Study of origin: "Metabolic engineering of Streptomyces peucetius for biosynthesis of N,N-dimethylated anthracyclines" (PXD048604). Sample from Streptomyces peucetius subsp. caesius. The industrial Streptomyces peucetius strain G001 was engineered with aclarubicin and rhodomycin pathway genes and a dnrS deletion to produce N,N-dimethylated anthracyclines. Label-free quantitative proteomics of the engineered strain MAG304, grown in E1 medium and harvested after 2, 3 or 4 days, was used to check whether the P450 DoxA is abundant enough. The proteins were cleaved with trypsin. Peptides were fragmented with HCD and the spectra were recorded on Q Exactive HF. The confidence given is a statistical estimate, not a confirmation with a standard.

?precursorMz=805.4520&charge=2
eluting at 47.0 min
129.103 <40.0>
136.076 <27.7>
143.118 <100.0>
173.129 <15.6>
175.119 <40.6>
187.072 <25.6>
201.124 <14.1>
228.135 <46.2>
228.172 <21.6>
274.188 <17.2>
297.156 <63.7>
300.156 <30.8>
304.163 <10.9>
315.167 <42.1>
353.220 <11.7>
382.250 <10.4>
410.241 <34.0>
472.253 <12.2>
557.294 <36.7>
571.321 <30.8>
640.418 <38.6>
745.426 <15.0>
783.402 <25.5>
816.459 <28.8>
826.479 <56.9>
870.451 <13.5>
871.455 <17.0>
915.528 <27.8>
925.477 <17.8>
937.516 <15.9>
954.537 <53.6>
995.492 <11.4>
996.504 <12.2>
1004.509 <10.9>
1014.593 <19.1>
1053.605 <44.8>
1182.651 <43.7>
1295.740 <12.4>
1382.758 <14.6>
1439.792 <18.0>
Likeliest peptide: [+57.0215]-IGSIEVQGEGPLVVR
Certainty: very likely
PTMs: carbamidomethylation on the N-terminus | Molecular formula: C70H120N20O23 | Calculated mass: 1608.8835 Da | Error: +3.7 ppm | Intensity explained: 65% | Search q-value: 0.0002 | Neutral mass: 1608.889 Da | Stretches of unproven order: G8-E9, G10-V13
Fragment matches:
129.103 <40.0> ?
136.076 <27.7> ?
143.118 <100.0> a1
173.129 <15.6> int(SI-CO)
175.119 <40.6> y1
187.072 <25.6> int(GE)
201.124 <14.1> int(SI)
228.135 <46.2> b2
228.172 <21.6> ?
274.188 <17.2> y2
297.156 <63.7> b3-H2O
300.156 <30.8> ?
304.163 <10.9> ?
315.167 <42.1> b3
353.220 <11.7> ?
382.250 <10.4> ?
410.241 <34.0> b4-H2O
472.253 <12.2> ?
557.294 <36.7> b5
571.321 <30.8> ?
640.418 <38.6> y6
745.426 <15.0> ?
783.402 <25.5> ?
816.459 <28.8> ?
826.479 <56.9> y8
870.451 <13.5> ?
871.455 <17.0> ?
915.528 <27.8> ?
925.477 <17.8> ?
937.516 <15.9> y9-NH3
954.537 <53.6> y9
995.492 <11.4> ?
996.504 <12.2> ?
1004.509 <10.9> ?
1014.593 <19.1> ?
1053.605 <44.8> y10
1182.651 <43.7> y11
1295.740 <12.4> y12
1382.758 <14.6> y13
1439.792 <18.0> y14